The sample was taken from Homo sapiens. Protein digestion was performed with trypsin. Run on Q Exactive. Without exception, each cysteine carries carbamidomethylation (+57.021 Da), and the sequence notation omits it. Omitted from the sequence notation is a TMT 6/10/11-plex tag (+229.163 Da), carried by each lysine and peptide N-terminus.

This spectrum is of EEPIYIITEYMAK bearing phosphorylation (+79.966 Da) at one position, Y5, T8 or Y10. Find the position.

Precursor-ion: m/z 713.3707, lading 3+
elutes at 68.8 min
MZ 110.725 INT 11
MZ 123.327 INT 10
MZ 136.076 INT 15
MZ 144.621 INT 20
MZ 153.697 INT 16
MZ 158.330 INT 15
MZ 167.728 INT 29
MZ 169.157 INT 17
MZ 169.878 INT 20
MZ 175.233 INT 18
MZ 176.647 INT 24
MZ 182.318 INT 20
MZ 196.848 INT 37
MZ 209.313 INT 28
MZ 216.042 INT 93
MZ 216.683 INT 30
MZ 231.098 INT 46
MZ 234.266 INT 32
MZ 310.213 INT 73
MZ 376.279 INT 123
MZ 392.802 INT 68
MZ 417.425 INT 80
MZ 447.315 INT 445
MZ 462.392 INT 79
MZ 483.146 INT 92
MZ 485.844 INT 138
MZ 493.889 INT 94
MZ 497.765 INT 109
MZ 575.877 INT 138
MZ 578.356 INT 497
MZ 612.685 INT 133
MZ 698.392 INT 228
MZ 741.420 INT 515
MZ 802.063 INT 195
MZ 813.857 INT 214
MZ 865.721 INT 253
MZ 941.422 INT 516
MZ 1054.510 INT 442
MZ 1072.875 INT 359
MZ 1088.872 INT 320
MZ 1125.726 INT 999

The modified residue is Y5: EEPIY[+79.9663]IITEYMAK. The observation of b5 at 941.422 and b6 at 1054.510 is consistent with Y5 and inconsistent with T8. Ion evidence (y4 at 741.420, b5 at 941.422 and b6 at 1054.510) fits Y5, not Y10.

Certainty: 99%
Labelled peaks:
ion	m/z
b5	941.422
y4	741.420
y3	578.356
y2	447.315
b6	1054.510
b4	698.392
y1	376.279
imm(Y(ph))	216.042
TE internal	231.098
imm(Y)	136.076